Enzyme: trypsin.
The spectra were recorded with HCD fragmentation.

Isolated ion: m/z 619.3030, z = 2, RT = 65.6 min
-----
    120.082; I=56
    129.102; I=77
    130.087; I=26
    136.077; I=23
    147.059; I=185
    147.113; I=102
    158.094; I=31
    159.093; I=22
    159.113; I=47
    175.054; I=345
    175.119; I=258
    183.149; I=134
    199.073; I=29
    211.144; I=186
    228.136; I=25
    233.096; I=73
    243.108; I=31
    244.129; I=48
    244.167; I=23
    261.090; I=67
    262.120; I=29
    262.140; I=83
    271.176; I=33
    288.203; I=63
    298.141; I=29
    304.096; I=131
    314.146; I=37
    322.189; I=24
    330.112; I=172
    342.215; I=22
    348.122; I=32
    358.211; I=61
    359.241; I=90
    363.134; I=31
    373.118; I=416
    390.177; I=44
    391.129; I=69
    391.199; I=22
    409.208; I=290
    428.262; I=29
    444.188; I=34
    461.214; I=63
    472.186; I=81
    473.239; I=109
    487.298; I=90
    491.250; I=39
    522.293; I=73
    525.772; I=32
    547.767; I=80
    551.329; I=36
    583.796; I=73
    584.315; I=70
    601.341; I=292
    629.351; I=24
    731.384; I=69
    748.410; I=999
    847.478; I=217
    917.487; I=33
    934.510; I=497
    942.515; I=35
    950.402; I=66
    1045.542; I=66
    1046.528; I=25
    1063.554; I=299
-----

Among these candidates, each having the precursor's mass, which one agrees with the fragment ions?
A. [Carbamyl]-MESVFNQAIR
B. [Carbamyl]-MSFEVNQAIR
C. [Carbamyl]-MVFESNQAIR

Pick A, [Carbamyl]-MESVFNQAIR. The counts of b and y ions that match are 13 for A, 8 for B and 9 for C.

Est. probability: 99%
Peak annotations: 748.410 y(6) | 934.510 y(8) | 373.118 b(3)-H2O | 175.054 b(1) | 1063.554 y(9) | 601.341 y(5) | 175.119 y(1) | 847.478 y(7) | 147.059 a(1) | 304.096 b(2) | 359.241 y(3) | 487.298 y(4) | 472.186 b(4)-H2O | 584.315 y(5)-NH3 | 391.129 b(3) | 731.384 y(6)-NH3 | 950.402 b(8) | 1045.542 y(9)-H2O | 288.203 y(2) | 461.214 FNQA internal | 120.082 immonium F | 390.177 FNQ internal | 314.146 NQA internal | 271.176 y(2)-NH3 | 917.487 y(8)-NH3 | 363.134 a(3) | 243.108 NQ internal | 158.094 y(1)-NH3 | 262.120 FN internal | 1046.528 y(9)-NH3 | 342.215 y(3)-NH3